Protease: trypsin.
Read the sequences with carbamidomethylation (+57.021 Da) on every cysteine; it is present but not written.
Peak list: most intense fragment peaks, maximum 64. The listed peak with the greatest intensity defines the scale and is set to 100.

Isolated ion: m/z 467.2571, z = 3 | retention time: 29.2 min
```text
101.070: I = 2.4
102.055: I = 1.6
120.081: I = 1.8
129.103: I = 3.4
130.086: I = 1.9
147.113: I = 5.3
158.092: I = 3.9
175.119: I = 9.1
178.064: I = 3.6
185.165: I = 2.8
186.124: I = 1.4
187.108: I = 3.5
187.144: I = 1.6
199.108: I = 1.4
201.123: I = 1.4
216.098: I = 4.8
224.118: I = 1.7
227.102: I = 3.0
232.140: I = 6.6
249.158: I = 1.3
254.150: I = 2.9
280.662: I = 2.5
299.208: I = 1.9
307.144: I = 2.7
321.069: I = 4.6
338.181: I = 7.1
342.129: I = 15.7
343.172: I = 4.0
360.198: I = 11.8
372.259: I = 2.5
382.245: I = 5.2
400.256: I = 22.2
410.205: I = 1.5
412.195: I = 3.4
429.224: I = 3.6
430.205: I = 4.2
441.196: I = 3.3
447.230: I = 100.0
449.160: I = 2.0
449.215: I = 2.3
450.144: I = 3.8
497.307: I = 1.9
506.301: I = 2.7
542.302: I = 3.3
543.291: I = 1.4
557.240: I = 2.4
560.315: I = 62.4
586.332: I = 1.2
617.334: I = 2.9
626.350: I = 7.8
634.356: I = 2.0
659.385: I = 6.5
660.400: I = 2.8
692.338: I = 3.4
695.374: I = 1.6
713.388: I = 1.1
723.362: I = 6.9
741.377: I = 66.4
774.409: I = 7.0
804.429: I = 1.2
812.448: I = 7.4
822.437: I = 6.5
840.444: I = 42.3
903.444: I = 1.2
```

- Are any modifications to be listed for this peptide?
  No modification to report.

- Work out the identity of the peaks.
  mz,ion
175.119,y1 +R
232.140,y2 +G
360.198,y3 +Q
447.230,y4 +S
224.118,y4²⁺
560.315,y5 +I
280.662,y5²⁺
659.385,y6 +V
774.409,y7 +D
903.444,y8 +E
186.124,b2 +KG
400.256,b4 +TL
497.307,b5 +P
249.158,b5²⁺
626.350,b6 +E
741.377,b7 +D
840.444,b8 +V
158.092,y1-NH3
343.172,y3-NH3
429.224,y4-H2O
430.205,y4-NH3
542.302,y5-H2O
543.291,y5-NH3
382.245,b4-H2O
723.362,b7-H2O
822.437,b8-H2O
372.259,a4
812.448,a8
199.108,internal-PE-CO
201.123,internal-IS
216.098,internal-SQ
227.102,internal-PE
342.129,internal-PED
441.196,internal-PEDV
101.070,imm. Q
102.055,imm. E

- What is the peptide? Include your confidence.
  KGTLPEDVISQGR, confident

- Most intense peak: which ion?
  mz=447.230; ion=y4; description=the last 4 residues (SQGR), charge 1+

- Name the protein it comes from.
  Uncharacterized protein (SMACR_03263, A0A8S9A4U6), residues 157 to 169.